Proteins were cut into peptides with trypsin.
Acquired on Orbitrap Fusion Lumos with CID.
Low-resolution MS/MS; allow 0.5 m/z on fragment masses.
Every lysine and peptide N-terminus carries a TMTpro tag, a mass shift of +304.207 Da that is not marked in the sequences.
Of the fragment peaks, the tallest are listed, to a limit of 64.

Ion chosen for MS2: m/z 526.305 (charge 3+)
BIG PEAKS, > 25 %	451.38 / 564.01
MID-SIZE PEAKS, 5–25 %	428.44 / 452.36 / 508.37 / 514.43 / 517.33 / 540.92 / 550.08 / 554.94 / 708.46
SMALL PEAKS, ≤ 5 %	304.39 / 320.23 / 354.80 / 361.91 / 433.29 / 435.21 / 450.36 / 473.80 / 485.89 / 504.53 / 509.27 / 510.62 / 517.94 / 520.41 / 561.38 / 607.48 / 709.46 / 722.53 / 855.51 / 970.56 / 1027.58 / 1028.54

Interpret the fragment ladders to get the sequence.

From precursor m/z 526.305 and charge 3+, the neutral mass comes to 1575.893 Da.

y series, read from the C-terminus, starting from water plus a proton (19.018):
y1 451.38: +432.36 = K(+304.21)
y? 607.48: +156.10 = a gap consistent with R, or G + V
y? 722.53: +115.05 = D
From the final y ion to the whole peptide (MH+): 854.37 = a gap, left open

b series, N-terminal residue first, counted from a proton (1.007):
b2 561.38: +560.37 = tentatively Q + Q, after taking off the terminal +304.21
b3 708.46: +147.08 = F
b4 855.51: +147.05 = F
b5 970.56: +115.05 = D
b6 1027.58: +57.02 = G
What remains between the final b ion and the whole peptide (MH+, less water)? 531.31 = a gap consistent with K(+304.21) + V

Joining the ladders at b 1027.58 and y 451.38: 98.95 = V

Result: [gap 560.37]FFDGVK, incomplete where a mass is shown.

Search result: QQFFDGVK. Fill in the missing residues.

560.37: [TMTpro]-QQ, 560.324 by calculation
Calculated mass 1575.891 Da; observed 1575.893 Da.

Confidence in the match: near certain, 99%
Peaks accounted for: 354.80 (b3++), 428.44 (b4++), 451.38 (y1), 452.36 (y1 M+1), 485.89 (b5++), 514.43 (b6++), 520.41 (precursor-H2O+++), 554.94 (b7-H2O++), 561.38 (b2), 564.01 (b7++), 607.48 (y3), 708.46 (b3), 709.46 (b3 M+1), 722.53 (y4), 855.51 (b4), 970.56 (b5), 1027.58 (b6), 1028.54 (b6 M+1)